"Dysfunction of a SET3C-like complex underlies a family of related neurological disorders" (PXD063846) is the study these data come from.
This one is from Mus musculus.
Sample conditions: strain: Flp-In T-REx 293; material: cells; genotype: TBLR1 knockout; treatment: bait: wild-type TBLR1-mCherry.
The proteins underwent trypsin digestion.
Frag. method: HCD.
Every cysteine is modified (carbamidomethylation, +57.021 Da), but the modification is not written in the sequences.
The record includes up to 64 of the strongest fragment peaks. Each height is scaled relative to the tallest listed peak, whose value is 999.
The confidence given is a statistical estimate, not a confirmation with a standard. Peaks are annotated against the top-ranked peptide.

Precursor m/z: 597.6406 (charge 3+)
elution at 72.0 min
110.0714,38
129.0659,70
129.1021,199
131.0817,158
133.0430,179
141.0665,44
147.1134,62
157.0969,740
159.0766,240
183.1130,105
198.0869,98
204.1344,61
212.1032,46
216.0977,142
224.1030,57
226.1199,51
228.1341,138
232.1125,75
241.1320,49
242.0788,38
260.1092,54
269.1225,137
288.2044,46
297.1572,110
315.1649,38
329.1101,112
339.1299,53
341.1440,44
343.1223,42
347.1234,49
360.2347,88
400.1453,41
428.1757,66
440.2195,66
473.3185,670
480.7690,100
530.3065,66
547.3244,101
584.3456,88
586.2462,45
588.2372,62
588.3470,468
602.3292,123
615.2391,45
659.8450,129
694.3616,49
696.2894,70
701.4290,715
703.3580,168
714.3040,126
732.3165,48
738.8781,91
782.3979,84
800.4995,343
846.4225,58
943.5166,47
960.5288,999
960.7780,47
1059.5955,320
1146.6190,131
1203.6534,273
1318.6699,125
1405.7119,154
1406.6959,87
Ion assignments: none
Candidate: unassigned
Precursor neutral mass: 1789.900 Da